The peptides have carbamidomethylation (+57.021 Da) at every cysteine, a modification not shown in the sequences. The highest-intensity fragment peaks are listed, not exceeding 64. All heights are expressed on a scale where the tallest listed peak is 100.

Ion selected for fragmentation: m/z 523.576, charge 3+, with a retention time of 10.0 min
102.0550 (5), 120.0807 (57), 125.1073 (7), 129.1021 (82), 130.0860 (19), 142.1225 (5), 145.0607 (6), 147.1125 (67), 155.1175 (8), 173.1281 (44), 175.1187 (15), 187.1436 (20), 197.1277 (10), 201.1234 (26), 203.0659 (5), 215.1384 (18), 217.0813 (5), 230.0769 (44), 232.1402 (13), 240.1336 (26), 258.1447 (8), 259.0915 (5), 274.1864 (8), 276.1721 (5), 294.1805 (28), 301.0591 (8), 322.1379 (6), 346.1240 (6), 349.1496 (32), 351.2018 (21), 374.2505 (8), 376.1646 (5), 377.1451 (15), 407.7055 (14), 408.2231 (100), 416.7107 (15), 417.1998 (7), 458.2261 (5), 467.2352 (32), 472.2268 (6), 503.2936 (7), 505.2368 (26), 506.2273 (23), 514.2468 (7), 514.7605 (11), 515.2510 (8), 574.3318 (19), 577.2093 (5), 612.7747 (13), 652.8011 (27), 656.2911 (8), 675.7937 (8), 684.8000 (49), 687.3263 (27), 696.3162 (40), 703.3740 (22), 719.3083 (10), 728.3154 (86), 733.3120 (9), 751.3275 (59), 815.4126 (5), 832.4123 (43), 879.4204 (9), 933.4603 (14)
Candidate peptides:
  LSGSSEEKPSSGM(ox)EK (high)
Chemical formula: C62H105N17O28S; Calculated monoisotopic mass: 1567.7036 Da; Matched intensity: 47%; Protein: NADH:ubiquinone oxidoreductase intermediate-associated protein 30 domain-containing protein (AXG93_3658s1030, A0A176VM39); Residues: 112-126; Taxon: Marchantia polymorpha; Observed mass: 1567.706 Da; Stretches of unproven order: S5-E7, S10-E14
Peaks accounted for: y14^2 = 728.3154, y1-18 = 129.1021, y1 = 147.1125, y7 = 751.3275, y13^2 = 684.8000, a2 = 173.1281, y14-64^2 = 696.3162, y13-64^2 = 652.8011, y7-64 = 687.3263, b3-18 = 240.1336, b2 = 201.1234, y1-17 = 130.0860, y11^2 = 612.7747, y14-18^2 = 719.3083, y7-18 = 733.3120, y8 = 879.4204, y12^2 = 656.2911, b3 = 258.1447, y13-18^2 = 675.7937, int. SEE = 346.1240, y7^2 = 376.1646, b9^2 = 458.2261, immonium E = 102.0550

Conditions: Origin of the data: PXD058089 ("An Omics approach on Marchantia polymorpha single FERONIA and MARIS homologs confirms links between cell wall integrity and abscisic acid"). Origin (species): Marchantia polymorpha. Experimental condition: run type: fraction series; material: thallus with rhizoids; pooled conditions: Tak-1, Tak-2, Mpfer-1, Mpmri-1; extract: strong cation exchange fractionation; fraction: SCX fraction 5. Digestion of the proteins employed trypsin. How were the spectra acquired? On Q Exactive Plus, using HCD.